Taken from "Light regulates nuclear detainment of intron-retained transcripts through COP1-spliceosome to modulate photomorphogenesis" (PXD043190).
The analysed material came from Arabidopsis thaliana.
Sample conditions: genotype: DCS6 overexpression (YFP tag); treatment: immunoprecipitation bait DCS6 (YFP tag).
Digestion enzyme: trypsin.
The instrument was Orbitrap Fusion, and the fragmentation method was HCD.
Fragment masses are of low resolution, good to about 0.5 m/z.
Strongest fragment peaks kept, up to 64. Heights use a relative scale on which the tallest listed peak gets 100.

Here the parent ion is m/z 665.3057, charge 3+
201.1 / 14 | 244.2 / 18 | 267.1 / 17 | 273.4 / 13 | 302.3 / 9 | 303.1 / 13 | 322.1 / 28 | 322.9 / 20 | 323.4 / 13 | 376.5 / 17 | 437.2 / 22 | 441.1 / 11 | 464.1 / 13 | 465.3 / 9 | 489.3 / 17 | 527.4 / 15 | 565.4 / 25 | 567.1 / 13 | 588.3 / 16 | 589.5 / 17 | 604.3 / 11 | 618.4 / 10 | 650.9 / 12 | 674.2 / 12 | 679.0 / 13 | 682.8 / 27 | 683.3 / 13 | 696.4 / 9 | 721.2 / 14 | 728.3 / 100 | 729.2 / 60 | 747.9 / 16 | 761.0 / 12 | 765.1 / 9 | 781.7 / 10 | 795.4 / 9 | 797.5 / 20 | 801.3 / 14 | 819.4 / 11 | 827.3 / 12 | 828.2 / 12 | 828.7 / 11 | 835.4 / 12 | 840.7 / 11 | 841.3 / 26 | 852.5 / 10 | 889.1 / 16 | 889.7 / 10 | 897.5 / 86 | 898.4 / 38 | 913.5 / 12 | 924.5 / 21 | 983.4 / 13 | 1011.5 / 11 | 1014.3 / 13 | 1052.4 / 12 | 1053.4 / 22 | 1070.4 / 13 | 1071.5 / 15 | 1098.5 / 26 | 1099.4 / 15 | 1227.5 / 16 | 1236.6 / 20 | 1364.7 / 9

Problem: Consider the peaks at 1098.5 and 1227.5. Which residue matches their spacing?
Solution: A residue mass of 129.0, that of glutamate (E), matches the observed gap of 129.0.

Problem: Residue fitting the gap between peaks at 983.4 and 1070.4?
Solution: A difference of 87.0 is observed; it matches serine (S), residue mass 87.0.

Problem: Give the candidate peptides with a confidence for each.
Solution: SINWEHESSPVYQDFR 0.99

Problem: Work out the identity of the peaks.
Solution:
ion	m/z
b(2)	201.1
y(2)	322.1
y(3)	437.2
y(11)²⁺	682.8
y(5)	728.3
y(5)+i	729.2
y(6)	827.3
y(14)²⁺	897.5
y(7)	924.5
b(8)	983.4
y(8)	1011.5
b(9)-H2O	1052.4
b(9)	1070.4
y(9)	1098.5
y(9)+i	1099.4
y(10)	1227.5
y(11)	1364.7